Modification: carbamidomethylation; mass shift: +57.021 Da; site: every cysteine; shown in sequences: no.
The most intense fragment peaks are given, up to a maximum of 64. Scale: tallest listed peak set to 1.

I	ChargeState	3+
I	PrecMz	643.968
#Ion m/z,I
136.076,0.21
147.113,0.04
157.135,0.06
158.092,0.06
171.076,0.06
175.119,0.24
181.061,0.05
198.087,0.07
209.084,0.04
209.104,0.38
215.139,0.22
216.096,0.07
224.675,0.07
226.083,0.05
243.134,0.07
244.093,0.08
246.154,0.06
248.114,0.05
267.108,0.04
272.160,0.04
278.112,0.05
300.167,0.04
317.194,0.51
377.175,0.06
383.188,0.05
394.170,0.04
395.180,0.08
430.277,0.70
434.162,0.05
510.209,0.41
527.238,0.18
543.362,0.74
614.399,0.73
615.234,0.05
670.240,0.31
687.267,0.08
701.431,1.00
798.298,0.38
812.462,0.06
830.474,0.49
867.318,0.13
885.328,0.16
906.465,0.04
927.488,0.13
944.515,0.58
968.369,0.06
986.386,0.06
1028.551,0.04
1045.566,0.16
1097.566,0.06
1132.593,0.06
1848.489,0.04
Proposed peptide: HAWDCQSTNESALIAAR 0.99
Modified residues: only the fixed ones
Formula: C80H124N26O28S
Calculated monoisotopic mass: 1928.8799 Da
Backbone bonds with an ion: 15 of 16
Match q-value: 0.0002
Source protein: Enoyl reductase (ER) domain-containing protein (BJF96_g8465, A0A2J8CT75)
Residues: 225-241
Protein's organism: Verticillium dahliae
Observed mass: 1928.882 Da
Order not fixed by the main ion series: H1-A2
Interpreted peaks: y1-NH3 (158.092), y1 (175.119), internal QS-H2O (198.087), b2 (209.104), internal QS (216.096), internal NE-H2O (226.083), internal NE (244.093), y2 (246.154), internal SAL (272.160), y3-NH3 (300.167), y3 (317.194), b3-H2O (377.175), b3 (395.180), y4 (430.277), b7-H2O++ (434.162), b4 (510.209), y5 (543.362), y6 (614.399), b10++ (615.234), b5 (670.240), y7 (701.431), b6 (798.298), y8-H2O (812.462), y8 (830.474), b7-H2O (867.318), b7 (885.328), y9-NH3 (927.488), y9 (944.515), b8-H2O (968.369), b8 (986.386), y10 (1045.566), y11 (1132.593)

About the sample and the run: Taxonomy: Verticillium dahliae JR2. Experimental condition: strain: JR2; material: mycelium; medium: potato dextrose medium; time: 72 h growth; extract: GFP-Trap affinity pull-down. Proteolysis was carried out with trypsin. Acquisition instrument: Q Exactive HF. Note that fragments of known charge are reported as if singly charged.